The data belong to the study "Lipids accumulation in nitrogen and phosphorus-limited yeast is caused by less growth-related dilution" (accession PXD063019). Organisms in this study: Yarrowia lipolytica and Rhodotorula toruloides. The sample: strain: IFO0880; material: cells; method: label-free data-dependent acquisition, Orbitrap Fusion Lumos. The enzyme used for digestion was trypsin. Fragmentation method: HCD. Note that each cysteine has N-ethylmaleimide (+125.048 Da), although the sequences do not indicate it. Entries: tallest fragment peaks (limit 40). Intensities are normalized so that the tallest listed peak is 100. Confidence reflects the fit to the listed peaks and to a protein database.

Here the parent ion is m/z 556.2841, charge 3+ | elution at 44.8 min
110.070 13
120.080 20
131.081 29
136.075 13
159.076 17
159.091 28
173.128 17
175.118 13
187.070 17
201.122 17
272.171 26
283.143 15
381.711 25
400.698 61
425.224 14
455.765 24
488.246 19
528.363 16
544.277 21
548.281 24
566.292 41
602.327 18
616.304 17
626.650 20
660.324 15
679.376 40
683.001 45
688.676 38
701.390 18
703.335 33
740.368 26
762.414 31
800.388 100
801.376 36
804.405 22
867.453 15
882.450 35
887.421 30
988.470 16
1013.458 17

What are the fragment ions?
175.118  y1
272.171  y2
488.246  y4
616.304  y5
703.335  y6
800.388  y7
400.698  y7(2+)
887.421  y8
988.470  y9
566.292  b5
679.376  b6
867.453  b8
548.281  b5-18
762.414  b7-18
381.711  b7-18(2+)
425.224  b8-18(2+)
173.128  int SL-28
201.122  int SL
110.070  Imm-H

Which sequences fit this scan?
  HLDSLLTSPSQSEPR [very strong]